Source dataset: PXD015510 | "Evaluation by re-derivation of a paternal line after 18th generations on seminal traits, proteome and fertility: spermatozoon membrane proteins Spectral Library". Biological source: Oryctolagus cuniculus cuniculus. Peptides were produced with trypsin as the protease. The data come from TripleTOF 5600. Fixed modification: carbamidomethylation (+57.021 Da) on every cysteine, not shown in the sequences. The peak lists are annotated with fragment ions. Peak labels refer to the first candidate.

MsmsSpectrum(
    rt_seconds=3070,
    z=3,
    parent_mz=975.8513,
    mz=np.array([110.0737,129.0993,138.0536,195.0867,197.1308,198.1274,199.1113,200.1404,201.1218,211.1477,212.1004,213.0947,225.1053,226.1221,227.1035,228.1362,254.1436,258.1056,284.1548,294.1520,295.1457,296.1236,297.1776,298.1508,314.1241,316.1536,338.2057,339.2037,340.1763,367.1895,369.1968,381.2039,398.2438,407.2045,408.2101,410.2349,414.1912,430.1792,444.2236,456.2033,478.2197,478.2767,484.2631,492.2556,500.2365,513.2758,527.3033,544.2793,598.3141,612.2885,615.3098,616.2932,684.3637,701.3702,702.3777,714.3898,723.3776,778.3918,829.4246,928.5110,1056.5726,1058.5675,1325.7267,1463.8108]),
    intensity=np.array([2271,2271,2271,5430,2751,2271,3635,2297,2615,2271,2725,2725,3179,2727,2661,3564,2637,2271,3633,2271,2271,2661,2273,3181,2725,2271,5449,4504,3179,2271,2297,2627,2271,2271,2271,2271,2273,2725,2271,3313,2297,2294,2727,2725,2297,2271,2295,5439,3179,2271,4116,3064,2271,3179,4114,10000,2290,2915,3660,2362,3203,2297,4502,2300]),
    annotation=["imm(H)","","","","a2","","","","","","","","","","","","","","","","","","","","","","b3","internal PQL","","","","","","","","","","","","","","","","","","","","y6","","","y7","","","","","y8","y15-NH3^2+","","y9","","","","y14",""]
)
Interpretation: [-17.0265]-QLIASLDSPQLSQVHGVIQVDVAPASGGR
ID confidence: 60%
Alternatives: another sequence or form [40%]
Measured neutral mass: 2924.532 Da